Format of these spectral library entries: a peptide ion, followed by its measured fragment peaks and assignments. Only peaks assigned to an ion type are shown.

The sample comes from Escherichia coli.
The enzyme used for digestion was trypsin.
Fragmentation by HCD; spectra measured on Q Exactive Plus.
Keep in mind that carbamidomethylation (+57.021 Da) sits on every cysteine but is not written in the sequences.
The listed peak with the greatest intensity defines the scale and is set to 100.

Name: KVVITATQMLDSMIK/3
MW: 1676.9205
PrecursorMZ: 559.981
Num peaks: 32
129.102 47 y1-18
130.086 11 y1-17
145.097 8 TA-28 internal
147.113 31 y1
155.081 11 TA-18 internal
173.092 8 TA internal
212.103 12 TQ-18 internal
230.114 19 TQ internal
260.197 19 y2
297.702 10 b6-18^2
316.096 10 DSM-18 internal
327.239 10 b3
334.106 8 DSM internal
348.226 33 b7-18^2
440.323 24 b4
447.189 12 MLDS internal
474.238 13 y8-18^2
478.269 43 y4
523.359 21 b5-18
541.369 24 b5
593.295 70 y5
594.401 12 b6-18
612.408 53 b6
695.449 20 b7-18
706.381 84 y6
713.459 16 b7
823.505 13 b8-18
837.420 100 y7
841.510 40 b8
948.457 22 y8-17
965.481 17 y8
972.551 11 b9
Probability: 99%